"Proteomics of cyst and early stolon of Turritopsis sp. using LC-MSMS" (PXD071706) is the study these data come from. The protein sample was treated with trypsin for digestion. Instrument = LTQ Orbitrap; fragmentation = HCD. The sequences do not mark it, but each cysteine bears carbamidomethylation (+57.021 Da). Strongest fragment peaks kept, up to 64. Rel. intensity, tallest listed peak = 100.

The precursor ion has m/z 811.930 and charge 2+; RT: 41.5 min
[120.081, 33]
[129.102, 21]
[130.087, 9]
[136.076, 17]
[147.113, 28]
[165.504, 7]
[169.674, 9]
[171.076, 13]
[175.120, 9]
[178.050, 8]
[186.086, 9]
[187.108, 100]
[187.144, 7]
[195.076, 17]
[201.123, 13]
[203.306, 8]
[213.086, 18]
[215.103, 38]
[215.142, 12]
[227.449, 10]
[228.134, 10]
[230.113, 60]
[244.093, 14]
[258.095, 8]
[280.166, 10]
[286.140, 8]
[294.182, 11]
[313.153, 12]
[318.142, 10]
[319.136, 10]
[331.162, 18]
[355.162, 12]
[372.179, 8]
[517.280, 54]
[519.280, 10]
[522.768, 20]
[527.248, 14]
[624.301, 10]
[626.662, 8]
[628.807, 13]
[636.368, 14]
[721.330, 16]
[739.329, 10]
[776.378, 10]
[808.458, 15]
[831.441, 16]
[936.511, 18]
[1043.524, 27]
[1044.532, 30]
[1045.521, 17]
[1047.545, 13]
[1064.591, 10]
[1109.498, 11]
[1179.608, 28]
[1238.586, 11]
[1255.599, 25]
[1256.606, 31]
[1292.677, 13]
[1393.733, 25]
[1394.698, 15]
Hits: {"TQTLDQQTATQLFK": "very high"}
Modified residues: none; Chemical formula: C70H115N19O25; Intensity explained: 33%; Observed mass: 1621.845 Da; Order not shown by the fragments: T1-Q2, T8-A9, T10-L12
Assigned peaks:
[120.081, 33] <immonium F>
[129.102, 21] <y1-H2O>
[130.087, 9] <y1-NH3>
[136.076, 17] <none>
[147.113, 28] <y1>
[165.504, 7] <none>
[169.674, 9] <none>
[171.076, 13] <none>
[175.120, 9] <none>
[178.050, 8] <none>
[186.086, 9] <none>
[187.108, 100] <none>
[187.144, 7] <none>
[195.076, 17] <none>
[201.123, 13] <none>
[203.306, 8] <none>
[213.086, 18] <b2-NH3>
[215.103, 38] <none>
[215.142, 12] <none>
[227.449, 10] <none>
[228.134, 10] <none>
[230.113, 60] <b2>
[244.093, 14] <none>
[258.095, 8] <none>
[280.166, 10] <none>
[286.140, 8] <none>
[294.182, 11] <y2>
[313.153, 12] <b3-H2O>
[318.142, 10] <none>
[319.136, 10] <none>
[331.162, 18] <b3>
[355.162, 12] <none>
[372.179, 8] <none>
[517.280, 54] <none>
[519.280, 10] <none>
[522.768, 20] <none>
[527.248, 14] <none>
[624.301, 10] <none>
[626.662, 8] <none>
[628.807, 13] <none>
[636.368, 14] <y5>
[721.330, 16] <none>
[739.329, 10] <none>
[776.378, 10] <none>
[808.458, 15] <y7>
[831.441, 16] <none>
[936.511, 18] <y8>
[1043.524, 27] <none>
[1044.532, 30] <none>
[1045.521, 17] <none>
[1047.545, 13] <y9-NH3>
[1064.591, 10] <y9>
[1109.498, 11] <none>
[1179.608, 28] <y10>
[1238.586, 11] <none>
[1255.599, 25] <none>
[1256.606, 31] <none>
[1292.677, 13] <y11>
[1393.733, 25] <y12>
[1394.698, 15] <none>